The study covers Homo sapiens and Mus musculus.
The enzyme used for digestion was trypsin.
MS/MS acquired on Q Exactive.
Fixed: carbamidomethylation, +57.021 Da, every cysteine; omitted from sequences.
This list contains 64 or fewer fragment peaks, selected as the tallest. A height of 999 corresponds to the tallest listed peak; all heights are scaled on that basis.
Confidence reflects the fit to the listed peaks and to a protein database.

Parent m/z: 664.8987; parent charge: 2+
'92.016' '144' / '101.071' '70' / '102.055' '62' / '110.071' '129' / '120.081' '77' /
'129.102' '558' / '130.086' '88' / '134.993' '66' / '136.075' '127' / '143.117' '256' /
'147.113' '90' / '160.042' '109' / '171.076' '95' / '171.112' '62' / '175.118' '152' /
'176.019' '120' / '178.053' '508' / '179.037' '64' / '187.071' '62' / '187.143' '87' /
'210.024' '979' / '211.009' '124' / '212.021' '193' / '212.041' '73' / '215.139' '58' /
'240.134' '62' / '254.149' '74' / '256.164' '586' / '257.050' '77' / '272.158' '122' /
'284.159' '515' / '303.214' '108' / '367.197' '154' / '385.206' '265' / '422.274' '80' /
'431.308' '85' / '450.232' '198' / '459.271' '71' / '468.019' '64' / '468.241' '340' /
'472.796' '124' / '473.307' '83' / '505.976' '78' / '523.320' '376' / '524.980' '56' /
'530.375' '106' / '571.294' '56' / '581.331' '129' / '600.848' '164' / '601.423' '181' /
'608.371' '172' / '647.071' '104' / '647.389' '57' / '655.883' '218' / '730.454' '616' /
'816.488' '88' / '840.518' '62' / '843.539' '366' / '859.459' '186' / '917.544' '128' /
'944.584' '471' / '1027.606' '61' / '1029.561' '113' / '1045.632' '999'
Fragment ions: 102.055 E immonium, 129.102 y1-H2O, 130.086 y1-NH3, 143.117 internal GI-CO, 147.113 y1, 171.076 b2, 171.112 internal GI, 187.143 internal IT-CO, 215.139 internal IT, 254.149 internal GIT-H2O, 256.164 a3, 272.158 internal GIT, 284.159 b3, 303.214 y2, 367.197 b4-H2O, 385.206 b4, 422.274 y7 2+, 431.308 y3, 468.241 b5-H2O, 472.796 y8 2+, 523.320 y9 2+, 530.375 y4, 581.331 b6-H2O, 608.371 y11 2+, 730.454 y6, 843.539 y7, 944.584 y8, 1045.632 y9
Best match: (ac)-AGITTIEAVKRK (firm, 99%)
Mass error: +0.4 ppm | Precursor neutral mass: 1327.783 Da | Order not shown by the fragments: E7-A8